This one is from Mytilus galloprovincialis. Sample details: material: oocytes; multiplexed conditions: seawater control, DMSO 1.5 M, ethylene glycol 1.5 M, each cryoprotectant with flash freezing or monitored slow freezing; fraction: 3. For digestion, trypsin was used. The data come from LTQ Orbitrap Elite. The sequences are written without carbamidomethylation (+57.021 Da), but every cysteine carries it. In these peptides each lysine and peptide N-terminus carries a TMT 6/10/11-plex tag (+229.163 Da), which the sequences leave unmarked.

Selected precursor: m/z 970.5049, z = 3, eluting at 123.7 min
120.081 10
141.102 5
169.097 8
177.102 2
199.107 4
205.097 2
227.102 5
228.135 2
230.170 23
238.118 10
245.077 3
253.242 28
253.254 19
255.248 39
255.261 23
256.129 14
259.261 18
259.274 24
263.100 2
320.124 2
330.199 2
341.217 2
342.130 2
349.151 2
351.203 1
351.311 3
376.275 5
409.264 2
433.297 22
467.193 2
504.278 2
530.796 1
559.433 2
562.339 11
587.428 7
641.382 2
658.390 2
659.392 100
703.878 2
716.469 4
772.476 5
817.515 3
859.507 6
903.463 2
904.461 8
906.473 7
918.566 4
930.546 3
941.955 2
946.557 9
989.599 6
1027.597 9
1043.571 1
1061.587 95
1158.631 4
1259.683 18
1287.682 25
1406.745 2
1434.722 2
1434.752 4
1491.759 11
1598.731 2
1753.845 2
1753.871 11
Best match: KETEDPEFGFDEPASIPEGK
Posterior probability: 99%
Modifications: only the fixed ones
Chemical formula: C122[13C]12H204N25[15N]3O43
Precursor mass error: -0.8 ppm
Share of listed intensity explained: 70%
Order taken from the database: F10-D11
Fragment assignments: 376.275: y1, 433.297: y2, 562.339: y3, 659.392: y4, 330.199: y4^2, 772.476: y5, 859.507: y6, 930.546: y7, 1027.597: y8, 587.428: b1, 716.469: b2, 817.515: b3, 409.264: b3^2, 946.557: b4, 1061.587: b5, 1158.631: b6, 1287.682: b7, 1434.752: b8, 1491.759: b9, 1753.871: b11, 941.955: b12^2, 641.382: y4-H2O, 1043.571: b5-H2O, 559.433: a1, 918.566: a4, 1259.683: a7, 141.102: PA-CO internal, 169.097: PA internal, 177.102: FG-CO internal, 199.107: PE-CO internal, 205.097: FG internal, 227.102: PE internal, 238.118: PAS-H2O internal, 245.077: ED internal, 256.129: PAS internal, 263.100: FD internal, 320.124: GFD internal, 342.130: EDP internal, 467.193: FGFD internal, 120.081: Imm-F, 230.170: tag ion